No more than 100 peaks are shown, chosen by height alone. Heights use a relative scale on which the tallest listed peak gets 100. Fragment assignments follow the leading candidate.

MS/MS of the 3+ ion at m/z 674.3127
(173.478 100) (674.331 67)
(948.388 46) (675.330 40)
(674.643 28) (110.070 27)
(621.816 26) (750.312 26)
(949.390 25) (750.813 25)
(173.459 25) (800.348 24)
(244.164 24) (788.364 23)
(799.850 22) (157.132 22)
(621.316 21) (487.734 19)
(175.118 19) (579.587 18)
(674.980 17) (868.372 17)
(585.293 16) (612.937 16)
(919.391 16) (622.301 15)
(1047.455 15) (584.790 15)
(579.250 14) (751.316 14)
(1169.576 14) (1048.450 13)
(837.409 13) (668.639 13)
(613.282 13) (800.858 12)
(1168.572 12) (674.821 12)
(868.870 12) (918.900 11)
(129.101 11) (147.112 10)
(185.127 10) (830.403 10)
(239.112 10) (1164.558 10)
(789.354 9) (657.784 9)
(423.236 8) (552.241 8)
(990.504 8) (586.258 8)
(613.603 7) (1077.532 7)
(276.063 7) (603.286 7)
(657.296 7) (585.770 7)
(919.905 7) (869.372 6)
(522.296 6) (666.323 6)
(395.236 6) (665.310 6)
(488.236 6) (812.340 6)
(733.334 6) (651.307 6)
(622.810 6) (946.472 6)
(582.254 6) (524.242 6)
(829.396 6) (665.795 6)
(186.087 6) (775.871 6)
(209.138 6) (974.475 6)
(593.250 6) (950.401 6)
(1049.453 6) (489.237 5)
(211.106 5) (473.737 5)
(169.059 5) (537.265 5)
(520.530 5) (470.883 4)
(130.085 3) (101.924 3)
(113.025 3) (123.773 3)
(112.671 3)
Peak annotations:
y1 175.118
y5 603.286
y7 788.364
y8 948.388
y9 1047.455
y9++ 524.242
y11++ 657.296
y13++ 750.312
y14++ 799.850
y15++ 868.372
y15+++ 579.250
y16++ 918.900
y16+++ 612.937
b2 185.127
b4 423.236
b5 522.296
b8 837.409
b9 974.475
b9++ 487.734
b10++ 537.265
y5-NH3 586.258
b12-H2O++ 665.310
b12-NH3++ 665.795
a2 157.132
a4 395.236
a9 946.472
precursor-NH3+++ 668.639
imm H 110.070
b9++ iso1 488.236
y15+++ iso1 579.587
y13++ iso1 750.813
y13++ iso2 751.316
y14++ iso1 800.348
y15++ iso1 868.870
y15++ iso2 869.372
y8 iso1 949.390
y8 iso2 950.401
y9 iso1 1048.450
y9 iso2 1049.453
Putative peptide: ALTHVGEEHVC(+57.02)NANQADR 0.99
Modified residues: carbamidomethylation on C11
Elemental formula: C81H129N29O30S
Monoisotopic mass: 2019.9181 Da
Precursor mass error: -0.9 ppm
Intensity explained: 44%
Backbone bonds with an ion: 11 of 17
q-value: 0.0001
Taxon: Labeo rohita
Neutral mass: 2019.916 Da

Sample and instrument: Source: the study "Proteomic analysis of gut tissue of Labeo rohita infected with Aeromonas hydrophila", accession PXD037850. The sample originates from Labeo rohita. Recorded for this sample: material: intestine tissue; treatment: vehicle (PBS injection); time: 48 hours post infection. Protease: trypsin. The peptide ions were fragmented by HCD; the mass spectrometer was Orbitrap Fusion.